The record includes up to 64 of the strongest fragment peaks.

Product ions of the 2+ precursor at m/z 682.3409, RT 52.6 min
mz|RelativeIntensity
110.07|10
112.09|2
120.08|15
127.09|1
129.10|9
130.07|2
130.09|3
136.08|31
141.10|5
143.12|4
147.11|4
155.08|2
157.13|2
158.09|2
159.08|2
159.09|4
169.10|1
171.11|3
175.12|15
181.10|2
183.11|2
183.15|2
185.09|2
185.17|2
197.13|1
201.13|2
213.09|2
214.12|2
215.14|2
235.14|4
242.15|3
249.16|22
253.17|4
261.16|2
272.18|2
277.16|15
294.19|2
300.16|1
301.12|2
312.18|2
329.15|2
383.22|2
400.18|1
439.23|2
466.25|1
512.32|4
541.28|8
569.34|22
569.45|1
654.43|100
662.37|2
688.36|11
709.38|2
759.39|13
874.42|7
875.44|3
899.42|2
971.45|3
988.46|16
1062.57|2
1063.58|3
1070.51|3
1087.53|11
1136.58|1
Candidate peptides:
- LYVNDAFGTAHR, probability 0.99
Modifications: none | Cleavages seen: 8 of 11 | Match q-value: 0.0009 | Precursor neutral mass: 1362.667 Da | Termini: one end was not made by the enzyme | Order not shown by the fragments: L1-Y2, F7-T9
Fragment ions:
110.07 H immonium
112.09 R-NH3 immonium
120.08 F immonium
136.08 Y immonium
158.09 y1-NH3
159.08 int. GT
175.12 y1
214.12 int. VN
249.16 a2
277.16 b2
301.12 int. NDA
312.18 y2
329.15 int. VND
383.22 y3
400.18 int. VNDA
688.36 y6
759.39 y7
874.42 y8
988.46 y9
1070.51 y10-NH3
1087.53 y10

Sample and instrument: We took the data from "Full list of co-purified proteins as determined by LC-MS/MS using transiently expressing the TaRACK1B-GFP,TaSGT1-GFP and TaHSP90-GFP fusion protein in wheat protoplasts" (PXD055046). Species of origin: Triticum aestivum. Experimental condition: material: protoplasts; genotype: transient expression of TaSGT1-GFP; treatment: bait TaSGT1-GFP; time: 16 h after transfection; extract: immunoprecipitation eluate. Protein cleavage by trypsin. Fragmentation type: HCD.